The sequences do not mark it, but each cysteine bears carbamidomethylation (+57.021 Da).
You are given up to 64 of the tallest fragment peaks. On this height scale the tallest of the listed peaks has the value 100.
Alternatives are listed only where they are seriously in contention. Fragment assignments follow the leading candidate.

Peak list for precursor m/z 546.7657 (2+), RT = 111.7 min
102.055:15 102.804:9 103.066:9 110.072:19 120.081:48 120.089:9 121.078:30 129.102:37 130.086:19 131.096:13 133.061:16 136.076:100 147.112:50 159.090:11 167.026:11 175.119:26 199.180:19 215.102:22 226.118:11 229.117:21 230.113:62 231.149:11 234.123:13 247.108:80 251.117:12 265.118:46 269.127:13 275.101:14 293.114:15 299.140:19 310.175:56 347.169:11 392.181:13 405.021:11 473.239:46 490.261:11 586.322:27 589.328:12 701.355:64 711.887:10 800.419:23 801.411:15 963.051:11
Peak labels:
a1 102.055
y1-H2O 129.102
y1-NH3 130.086
immonium Y 136.076
y1 147.112
internal VD 215.102
internal DI 229.117
a2 265.118
b2-H2O 275.101
b2 293.114
y2 310.175
b3 392.181
y3 473.239
y4 586.322
y5 701.355
y6 800.419
Interpretation: EYVDIYYK (99%)
Modified residues: none
Elemental formula: C53H73N9O16
Mass error: -0.6 ppm
Share of listed intensity explained: 52%
Bonds covered: 6 of 7
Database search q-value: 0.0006
Order not fixed by the main ion series: E1-Y2

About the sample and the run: The sample was prepared from Physcomitrium patens. Recorded for this sample: material: protonema; treatment: low light; mixed genotypes: wild type background (plastid roGFP2 sensor line) and gr1 knockout. Enzyme: trypsin. The measurements used Q Exactive as the mass spectrometer and HCD for fragmentation.